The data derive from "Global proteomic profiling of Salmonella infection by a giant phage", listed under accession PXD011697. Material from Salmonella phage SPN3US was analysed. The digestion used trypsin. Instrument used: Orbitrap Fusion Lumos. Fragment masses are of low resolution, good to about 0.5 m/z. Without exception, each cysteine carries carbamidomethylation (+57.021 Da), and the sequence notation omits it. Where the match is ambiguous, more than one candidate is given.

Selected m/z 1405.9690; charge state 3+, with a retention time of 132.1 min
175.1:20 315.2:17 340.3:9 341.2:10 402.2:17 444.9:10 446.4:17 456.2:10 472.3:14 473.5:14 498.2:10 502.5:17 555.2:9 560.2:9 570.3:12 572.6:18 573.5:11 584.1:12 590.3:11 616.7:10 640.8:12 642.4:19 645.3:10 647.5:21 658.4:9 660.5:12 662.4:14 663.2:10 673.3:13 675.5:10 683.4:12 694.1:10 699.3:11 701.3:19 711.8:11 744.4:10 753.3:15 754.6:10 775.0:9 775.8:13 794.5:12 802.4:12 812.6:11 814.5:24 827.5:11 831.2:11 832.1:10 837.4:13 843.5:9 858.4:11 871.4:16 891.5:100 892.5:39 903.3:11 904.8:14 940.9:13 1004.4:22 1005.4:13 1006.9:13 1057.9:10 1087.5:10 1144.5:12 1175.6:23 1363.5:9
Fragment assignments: none
Hits: unidentified